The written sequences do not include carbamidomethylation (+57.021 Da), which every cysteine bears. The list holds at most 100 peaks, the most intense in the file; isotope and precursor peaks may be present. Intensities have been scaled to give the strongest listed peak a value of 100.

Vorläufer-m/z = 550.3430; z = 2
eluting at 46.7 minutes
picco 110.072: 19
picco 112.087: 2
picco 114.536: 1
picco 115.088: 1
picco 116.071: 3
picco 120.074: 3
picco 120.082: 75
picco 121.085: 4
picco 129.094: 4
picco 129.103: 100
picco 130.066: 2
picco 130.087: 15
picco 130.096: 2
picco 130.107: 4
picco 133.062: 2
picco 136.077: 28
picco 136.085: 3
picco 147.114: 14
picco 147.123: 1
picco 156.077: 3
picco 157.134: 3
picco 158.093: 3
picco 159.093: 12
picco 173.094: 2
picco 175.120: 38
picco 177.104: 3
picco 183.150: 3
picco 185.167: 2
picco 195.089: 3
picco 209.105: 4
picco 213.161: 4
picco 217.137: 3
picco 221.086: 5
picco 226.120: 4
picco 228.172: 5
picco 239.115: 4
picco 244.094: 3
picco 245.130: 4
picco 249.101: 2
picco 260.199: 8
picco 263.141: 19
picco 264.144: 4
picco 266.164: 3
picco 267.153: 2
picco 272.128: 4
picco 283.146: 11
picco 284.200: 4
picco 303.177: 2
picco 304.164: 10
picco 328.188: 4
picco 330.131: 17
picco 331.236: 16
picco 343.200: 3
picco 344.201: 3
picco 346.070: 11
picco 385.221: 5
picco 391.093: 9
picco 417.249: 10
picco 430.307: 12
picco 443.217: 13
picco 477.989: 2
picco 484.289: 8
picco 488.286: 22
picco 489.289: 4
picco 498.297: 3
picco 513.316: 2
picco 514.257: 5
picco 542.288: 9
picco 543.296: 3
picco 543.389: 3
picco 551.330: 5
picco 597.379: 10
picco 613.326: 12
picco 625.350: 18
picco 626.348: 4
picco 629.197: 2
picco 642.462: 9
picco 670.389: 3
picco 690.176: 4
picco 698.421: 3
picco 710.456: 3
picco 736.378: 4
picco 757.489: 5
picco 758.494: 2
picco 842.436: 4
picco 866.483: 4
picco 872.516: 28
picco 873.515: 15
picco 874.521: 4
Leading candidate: VKDDVIVALK
Chance of being right: 99%
Mods: none; Formula: C50H90N12O15; Error: +6.0 ppm; Matched intensity: 32%; Protein match: tRNA wybutosine-synthesizing protein 3 homolog (TYW3, Q6IPR3); Position in protein: 81-90; Organism: Homo sapiens; Order taken from the database: V1-K2
Peak annotations:
129.103 y1-H2O
130.087 y1-NH3
147.114 y1
228.172 b2
260.199 y2
331.236 y3
343.200 b3
430.307 y4
543.389 y5
642.462 y6
670.389 b6
757.489 y7
758.494 y7 13C
872.516 y8
873.515 y8 13C
874.521 y8 13C2

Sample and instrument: The sample comes from Homo sapiens. The technique used to fragment the peptides was HCD.